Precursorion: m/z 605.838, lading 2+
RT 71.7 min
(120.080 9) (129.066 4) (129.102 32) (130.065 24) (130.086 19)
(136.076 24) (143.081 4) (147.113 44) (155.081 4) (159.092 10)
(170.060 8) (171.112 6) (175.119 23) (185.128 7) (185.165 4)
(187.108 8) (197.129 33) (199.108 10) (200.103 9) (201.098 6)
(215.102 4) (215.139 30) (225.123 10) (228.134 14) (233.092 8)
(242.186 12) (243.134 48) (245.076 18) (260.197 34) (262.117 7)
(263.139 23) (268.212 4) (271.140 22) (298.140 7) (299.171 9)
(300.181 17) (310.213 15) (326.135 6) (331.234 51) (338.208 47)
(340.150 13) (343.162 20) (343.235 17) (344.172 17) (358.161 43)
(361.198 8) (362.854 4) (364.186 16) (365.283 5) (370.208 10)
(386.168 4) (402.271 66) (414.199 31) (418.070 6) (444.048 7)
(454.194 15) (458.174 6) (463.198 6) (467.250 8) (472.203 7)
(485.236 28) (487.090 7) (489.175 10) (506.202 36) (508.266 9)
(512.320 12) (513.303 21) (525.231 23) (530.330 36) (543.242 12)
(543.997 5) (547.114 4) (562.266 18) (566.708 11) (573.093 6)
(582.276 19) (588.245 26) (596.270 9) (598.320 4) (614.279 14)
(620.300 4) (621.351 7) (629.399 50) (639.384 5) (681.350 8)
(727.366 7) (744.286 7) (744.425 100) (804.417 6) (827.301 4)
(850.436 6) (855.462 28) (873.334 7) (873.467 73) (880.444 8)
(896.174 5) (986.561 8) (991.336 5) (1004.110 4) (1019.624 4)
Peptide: (-17.03)-QLLEDVQAALK (0.99)
Monoisotopic mass: 1209.6605 Da; Share of listed intensity explained: 62%; From protein: Cysteine--tRNA ligase, cytoplasmic (CARS1, P49589); Location: 124-134; Measured neutral mass: 1209.661 Da; Order not shown by the fragments: Q1-L2
Peak identities:
744.425: y7+
873.467: y8+
402.271: y4+
331.234: y3+
629.399: y6+
243.134: int(LE)
338.208: b3+
147.113: y1+
358.161: int(LED)
530.330: y5+
260.197: y2+
197.129: a2+
129.102: y1-H2O+
414.199: int(DVQA)
215.139: int(LE-CO)
855.462: y8-H2O+
271.140: int(QAA)
513.303: y5-NH3+
343.162: int(DVQ)
130.086: y1-NH3+
582.276: b5+
245.076: int(ED)
310.213: a3+
228.134: int(VQ)
340.150: int(LED-H2O)
242.186: y2-H2O+
225.123: b2+
370.208: int(VQAA)
200.103: int(QA)
299.171: int(VQA)
986.561: y9+
467.250: b4+
187.108: int(DV-CO)
880.444: b8+
681.350: b6+
185.128: int(AL)
472.203: int(EDVQ)
215.102: int(DV)
143.081: int(AA)

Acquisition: The sample under study is from Homo sapiens. Sample details: clinical group: histologically normal; time: adult; material: monocytes; extract: basic reversed-phase peptide fractionation; method: basic reversed-phase fractionation, LTQ Orbitrap Elite; fraction: 15. Frag. method: HCD.